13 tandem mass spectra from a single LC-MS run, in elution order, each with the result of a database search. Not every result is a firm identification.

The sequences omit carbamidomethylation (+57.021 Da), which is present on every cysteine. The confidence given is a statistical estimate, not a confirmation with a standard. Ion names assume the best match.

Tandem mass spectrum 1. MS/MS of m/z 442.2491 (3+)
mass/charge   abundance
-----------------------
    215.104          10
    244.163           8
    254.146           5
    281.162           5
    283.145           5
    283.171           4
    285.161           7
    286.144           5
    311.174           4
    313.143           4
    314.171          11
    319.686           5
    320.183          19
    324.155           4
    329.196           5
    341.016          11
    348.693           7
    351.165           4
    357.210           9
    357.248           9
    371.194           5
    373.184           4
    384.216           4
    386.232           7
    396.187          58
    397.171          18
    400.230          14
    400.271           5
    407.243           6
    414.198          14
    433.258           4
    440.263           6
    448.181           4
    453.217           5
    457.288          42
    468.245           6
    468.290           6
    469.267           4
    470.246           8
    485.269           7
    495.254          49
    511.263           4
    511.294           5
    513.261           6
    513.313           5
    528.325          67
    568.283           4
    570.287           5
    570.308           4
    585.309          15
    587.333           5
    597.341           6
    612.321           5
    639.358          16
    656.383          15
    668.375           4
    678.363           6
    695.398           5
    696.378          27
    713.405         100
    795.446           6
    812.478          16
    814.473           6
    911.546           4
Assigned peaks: -
Best hit: unidentified

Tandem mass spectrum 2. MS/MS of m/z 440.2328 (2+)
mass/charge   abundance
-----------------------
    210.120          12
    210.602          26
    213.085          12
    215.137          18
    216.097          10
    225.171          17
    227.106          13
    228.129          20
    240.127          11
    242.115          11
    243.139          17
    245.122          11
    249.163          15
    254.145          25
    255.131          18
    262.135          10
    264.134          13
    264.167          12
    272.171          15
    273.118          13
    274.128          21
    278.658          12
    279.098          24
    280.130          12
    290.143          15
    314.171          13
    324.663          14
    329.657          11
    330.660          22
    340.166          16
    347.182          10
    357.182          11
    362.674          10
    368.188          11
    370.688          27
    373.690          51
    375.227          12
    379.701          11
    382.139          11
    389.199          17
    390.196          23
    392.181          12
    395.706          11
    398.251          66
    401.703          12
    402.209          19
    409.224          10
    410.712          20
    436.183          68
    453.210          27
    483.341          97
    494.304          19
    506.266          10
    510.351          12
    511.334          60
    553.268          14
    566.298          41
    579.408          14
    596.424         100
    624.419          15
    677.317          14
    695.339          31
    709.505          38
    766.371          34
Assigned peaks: 273.118 [y2-NH3], 290.143 [y2], 314.171 [b3], 436.183 [y3-NH3], 453.210 [y3], 566.298 [y4], 677.317 [y5-H2O], 695.339 [y5], 766.371 [y6]
Best hit: LAELYDR (confidence 0.85)
Modifications: none
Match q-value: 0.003
Residues the ladder does not order: D6-R7

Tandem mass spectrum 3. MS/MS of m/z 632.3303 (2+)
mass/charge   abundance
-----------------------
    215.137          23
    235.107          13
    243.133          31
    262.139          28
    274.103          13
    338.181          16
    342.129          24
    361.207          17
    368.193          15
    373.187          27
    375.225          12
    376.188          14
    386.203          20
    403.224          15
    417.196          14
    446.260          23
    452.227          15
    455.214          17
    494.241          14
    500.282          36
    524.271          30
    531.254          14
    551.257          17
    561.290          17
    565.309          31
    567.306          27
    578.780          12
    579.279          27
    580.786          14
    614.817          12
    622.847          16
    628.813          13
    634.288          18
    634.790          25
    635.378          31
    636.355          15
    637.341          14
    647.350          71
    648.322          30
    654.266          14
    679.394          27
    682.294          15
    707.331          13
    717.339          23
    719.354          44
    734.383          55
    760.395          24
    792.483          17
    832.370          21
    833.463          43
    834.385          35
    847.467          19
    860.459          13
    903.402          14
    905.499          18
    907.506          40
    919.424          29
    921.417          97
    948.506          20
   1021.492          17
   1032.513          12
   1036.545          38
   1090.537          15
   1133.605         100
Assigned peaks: 386.203 [y3-NH3], 403.224 [y3], 417.196 [b4], 647.350 [y5], 734.383 [y6], 847.467 [y7], 948.506 [y8]
Best hit: SVETLSPFQQK (confidence 0.70)
Probably co-isolated: IPVLGHADGICHVYVDK/3 at m/z 631.66, with 262.139 [y2], 361.207 [y3], 524.271 [y4], 760.395 [y6], 860.459 [b9], 1090.537 [y9]

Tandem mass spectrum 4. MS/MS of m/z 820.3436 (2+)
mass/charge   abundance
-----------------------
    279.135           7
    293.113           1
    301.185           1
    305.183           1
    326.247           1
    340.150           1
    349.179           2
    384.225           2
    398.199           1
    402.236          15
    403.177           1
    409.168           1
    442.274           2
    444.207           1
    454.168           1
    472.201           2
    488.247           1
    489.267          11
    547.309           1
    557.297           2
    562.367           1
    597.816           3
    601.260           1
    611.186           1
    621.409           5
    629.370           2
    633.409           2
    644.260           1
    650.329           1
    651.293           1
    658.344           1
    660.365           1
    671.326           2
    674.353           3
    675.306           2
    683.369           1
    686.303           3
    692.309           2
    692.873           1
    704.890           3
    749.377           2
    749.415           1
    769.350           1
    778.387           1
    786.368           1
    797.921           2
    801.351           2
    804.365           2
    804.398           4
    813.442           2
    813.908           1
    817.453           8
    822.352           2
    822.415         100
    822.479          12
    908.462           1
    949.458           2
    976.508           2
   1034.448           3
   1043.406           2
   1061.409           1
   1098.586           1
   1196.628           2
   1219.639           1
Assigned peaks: -
Best hit: unidentified

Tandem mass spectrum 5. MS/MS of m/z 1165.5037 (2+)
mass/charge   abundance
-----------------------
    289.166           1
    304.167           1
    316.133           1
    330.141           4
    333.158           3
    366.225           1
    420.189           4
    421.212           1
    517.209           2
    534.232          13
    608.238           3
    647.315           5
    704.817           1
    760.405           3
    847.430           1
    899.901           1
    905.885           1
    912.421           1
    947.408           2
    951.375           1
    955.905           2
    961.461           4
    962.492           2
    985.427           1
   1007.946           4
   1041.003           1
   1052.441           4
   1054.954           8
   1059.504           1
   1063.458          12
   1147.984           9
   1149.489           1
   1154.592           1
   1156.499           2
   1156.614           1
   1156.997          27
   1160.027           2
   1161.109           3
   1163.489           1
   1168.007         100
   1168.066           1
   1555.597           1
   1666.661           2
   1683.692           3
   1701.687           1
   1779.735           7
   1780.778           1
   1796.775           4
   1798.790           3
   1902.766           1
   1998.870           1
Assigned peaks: -
Best hit: unknown

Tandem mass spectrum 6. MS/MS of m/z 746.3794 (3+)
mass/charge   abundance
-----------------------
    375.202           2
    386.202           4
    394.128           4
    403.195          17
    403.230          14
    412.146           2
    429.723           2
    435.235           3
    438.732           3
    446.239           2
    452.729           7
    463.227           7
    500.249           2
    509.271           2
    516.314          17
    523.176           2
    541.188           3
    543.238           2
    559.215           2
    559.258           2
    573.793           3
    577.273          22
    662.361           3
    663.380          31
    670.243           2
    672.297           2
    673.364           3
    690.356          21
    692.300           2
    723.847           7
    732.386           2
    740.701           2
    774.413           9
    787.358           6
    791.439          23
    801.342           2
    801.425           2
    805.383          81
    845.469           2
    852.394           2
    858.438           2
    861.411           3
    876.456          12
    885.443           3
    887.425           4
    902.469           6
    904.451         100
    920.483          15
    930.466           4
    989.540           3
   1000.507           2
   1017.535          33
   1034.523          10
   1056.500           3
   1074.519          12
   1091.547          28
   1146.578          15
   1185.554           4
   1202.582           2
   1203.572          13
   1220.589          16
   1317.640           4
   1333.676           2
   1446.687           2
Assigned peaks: -
Best hit: unassigned

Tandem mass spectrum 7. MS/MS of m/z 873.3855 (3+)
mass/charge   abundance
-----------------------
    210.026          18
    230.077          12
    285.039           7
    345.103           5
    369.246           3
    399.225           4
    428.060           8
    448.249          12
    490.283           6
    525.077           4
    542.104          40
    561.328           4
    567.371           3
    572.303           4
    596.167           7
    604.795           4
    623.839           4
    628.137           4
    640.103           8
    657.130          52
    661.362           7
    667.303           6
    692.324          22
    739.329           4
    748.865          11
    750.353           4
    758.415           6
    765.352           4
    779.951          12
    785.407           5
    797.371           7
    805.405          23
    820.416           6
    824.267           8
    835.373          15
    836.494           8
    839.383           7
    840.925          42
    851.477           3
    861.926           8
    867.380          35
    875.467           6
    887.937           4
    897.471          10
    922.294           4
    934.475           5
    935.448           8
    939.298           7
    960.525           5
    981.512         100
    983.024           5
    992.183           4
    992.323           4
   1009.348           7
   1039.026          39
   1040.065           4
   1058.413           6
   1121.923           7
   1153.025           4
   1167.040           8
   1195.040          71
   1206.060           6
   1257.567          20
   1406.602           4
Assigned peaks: -
Best hit: unidentified

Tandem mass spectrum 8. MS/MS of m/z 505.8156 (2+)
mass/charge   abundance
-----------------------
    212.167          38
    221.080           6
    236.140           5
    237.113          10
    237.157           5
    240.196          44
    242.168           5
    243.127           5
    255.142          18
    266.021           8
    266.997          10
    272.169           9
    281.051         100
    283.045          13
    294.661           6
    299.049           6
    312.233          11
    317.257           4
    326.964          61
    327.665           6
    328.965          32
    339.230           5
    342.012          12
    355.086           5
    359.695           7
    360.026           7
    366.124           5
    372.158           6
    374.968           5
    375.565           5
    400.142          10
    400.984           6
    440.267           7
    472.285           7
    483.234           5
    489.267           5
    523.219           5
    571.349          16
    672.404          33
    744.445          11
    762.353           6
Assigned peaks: -
Best hit: unassigned

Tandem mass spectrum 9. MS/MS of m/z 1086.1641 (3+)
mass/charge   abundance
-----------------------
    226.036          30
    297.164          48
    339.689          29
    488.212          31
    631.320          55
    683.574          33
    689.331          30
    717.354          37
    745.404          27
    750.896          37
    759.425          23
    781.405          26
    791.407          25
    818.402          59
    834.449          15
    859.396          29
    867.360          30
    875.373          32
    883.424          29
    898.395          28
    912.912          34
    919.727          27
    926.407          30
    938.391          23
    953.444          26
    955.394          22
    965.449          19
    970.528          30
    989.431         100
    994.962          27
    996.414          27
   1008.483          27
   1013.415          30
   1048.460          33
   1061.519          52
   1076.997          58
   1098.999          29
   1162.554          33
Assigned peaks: 631.320 [y11++], 717.354 [y13++], 745.404 [y6], 898.395 [b7], 1013.415 [b8], 1061.519 [y9], 1162.554 [y10]
Best hit: LYESFEEDPGYFQFATAVTSNDIDEIQK (confidence 0.90)
Modifications: none
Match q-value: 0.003
Residues the ladder does not order: L1-E7, P9-A15, T16-A17, S20-D22, I23-K28

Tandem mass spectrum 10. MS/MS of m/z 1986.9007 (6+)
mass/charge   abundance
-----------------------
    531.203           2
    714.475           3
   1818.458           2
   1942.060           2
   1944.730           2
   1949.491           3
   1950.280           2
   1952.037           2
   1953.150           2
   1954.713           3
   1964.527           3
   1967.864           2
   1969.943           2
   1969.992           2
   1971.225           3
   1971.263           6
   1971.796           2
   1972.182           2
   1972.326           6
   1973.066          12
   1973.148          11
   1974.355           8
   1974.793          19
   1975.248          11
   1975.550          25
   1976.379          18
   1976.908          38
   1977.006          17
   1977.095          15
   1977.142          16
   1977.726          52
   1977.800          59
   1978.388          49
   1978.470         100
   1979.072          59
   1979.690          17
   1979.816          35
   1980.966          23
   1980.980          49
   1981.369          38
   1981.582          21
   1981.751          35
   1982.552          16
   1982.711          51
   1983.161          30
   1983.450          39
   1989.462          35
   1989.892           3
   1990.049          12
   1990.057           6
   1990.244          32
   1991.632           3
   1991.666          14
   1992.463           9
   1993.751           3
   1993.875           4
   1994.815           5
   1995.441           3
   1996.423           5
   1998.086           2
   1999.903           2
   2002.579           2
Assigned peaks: -
Best hit: unassigned

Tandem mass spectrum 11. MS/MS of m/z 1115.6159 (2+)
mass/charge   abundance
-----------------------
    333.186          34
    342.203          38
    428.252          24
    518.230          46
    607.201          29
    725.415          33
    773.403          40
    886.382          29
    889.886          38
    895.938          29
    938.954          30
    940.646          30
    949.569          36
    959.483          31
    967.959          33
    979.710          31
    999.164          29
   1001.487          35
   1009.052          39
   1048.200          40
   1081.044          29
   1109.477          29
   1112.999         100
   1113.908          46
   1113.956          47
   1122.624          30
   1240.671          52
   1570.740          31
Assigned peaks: -
Best hit: no peptide assigned

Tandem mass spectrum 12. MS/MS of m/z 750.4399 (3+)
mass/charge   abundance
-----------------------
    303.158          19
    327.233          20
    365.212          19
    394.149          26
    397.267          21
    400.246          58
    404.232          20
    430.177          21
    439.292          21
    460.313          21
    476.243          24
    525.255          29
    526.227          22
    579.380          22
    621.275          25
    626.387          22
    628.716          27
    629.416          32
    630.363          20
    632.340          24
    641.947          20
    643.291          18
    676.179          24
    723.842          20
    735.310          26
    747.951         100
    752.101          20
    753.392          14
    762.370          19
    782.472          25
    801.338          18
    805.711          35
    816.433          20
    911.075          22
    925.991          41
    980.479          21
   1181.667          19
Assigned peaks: 430.177 [b3], 460.313 [y4], 525.255 [b4-H2O], 526.227 [b4-NH3], 747.951 [y14++]
Best hit: ENWLVLPGIVSAFILHTVLK (confidence 0.60)

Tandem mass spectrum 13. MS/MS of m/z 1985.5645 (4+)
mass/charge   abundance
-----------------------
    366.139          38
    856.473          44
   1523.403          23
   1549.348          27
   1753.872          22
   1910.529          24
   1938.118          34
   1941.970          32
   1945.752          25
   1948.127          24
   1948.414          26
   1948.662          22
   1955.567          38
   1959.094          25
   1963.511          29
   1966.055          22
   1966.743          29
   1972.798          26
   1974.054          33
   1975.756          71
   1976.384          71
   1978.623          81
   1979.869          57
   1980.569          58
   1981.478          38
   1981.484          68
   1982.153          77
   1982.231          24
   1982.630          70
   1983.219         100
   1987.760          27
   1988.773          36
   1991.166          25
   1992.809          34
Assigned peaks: -
Best hit: unknown

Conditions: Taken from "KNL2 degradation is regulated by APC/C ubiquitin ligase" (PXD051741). Material from Arabidopsis thaliana was analysed. Enzymatic digestion was performed using trypsin. Which instrument? maXis.